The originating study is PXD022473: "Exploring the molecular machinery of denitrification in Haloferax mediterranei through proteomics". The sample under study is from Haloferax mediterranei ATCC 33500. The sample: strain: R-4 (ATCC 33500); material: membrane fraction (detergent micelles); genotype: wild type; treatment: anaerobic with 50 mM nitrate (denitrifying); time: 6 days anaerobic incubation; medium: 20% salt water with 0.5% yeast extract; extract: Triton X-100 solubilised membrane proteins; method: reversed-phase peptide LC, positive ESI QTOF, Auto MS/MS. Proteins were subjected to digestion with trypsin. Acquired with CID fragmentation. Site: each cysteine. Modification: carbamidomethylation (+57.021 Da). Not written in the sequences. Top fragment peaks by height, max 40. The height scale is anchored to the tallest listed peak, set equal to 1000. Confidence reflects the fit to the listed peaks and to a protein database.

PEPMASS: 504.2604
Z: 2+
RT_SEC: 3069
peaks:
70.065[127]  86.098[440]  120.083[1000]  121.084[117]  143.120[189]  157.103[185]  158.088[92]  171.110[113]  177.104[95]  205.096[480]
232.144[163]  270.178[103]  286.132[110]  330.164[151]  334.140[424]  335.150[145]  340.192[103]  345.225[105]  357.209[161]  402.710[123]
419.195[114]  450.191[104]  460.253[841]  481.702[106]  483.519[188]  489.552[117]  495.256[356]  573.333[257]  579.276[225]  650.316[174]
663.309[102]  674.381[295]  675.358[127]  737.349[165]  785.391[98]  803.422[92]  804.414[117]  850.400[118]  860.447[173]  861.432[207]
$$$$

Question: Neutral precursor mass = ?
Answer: The value is 1006.506 Da, the product of (m/z − 1.00728) and 2.

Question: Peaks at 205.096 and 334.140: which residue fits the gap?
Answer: gap=129.044; residue=glutamate (E); residue mass=129.043

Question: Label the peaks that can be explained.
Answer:
  232.144 y2
  345.225 y3
  460.253 y4
  573.333 y5
  674.381 y6
  803.422 y7
  860.447 y8
  205.096 b2
  334.140 b3
  663.309 b6
  177.104 a2
  495.256 precursor-H2O^2
  330.164 internal TID
  86.098 immonium L/I
  120.083 immonium F

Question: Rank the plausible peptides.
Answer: FGETIDLGR - 0.99

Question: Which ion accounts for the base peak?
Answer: m/z 120.083, ion immonium F, the immonium ion of phenylalanine.

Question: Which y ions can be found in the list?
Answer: y2, y3, y4, y5, y6, y7 and y8.

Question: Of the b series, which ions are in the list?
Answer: b2, b3 and b6.